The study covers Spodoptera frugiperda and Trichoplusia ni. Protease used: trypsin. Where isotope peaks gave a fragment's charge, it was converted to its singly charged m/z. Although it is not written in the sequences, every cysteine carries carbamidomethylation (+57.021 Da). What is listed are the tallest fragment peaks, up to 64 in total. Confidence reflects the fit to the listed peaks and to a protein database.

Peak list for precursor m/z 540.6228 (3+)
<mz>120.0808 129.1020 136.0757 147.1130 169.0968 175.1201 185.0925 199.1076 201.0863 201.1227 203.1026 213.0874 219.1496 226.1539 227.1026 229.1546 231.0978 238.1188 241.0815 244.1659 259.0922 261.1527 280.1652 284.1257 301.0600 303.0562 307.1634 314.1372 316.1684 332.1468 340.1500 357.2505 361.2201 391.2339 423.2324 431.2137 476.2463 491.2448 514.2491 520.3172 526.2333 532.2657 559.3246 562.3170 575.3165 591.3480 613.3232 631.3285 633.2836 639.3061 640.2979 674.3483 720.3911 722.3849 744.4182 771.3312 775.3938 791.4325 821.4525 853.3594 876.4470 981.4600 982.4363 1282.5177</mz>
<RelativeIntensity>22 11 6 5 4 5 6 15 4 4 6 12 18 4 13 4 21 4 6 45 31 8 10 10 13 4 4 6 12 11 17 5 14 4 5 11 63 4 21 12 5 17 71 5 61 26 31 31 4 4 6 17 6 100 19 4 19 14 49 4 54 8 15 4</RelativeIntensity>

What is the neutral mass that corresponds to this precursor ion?
Take the m/z, subtract 1.00728, multiply what remains by 3, and you get 1618.847 Da.

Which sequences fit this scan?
{"GHHVTVITTDPAFPK": "almost certain"}

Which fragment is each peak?
  120.08 imm. F
  129.10 y1-H2O
  147.11 y1
  226.15 y2-H2O
  244.17 y2
  280.17 y5++
  284.13 int(DPA)
  307.16 b6-H2O++
  314.14 b3-H2O
  316.17 b6++
  332.15 b3
  391.23 y3
  423.23 b8++
  431.21 b4
  514.25 b5-H2O
  532.27 b5
  559.32 y5
  613.32 b6-H2O
  631.33 b6
  674.35 y6
  744.42 b7
  775.39 y7
  876.45 y8

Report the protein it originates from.
UDP-glucuronosyltransferase (LOC113499669, A0A7E5W5U4, Trichoplusia ni), residues 49 to 63.

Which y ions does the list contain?
y1, y2, y3, y5, y6, y7 and y8.

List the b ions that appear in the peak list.
b3, b4, b5, b6, b7 and b8.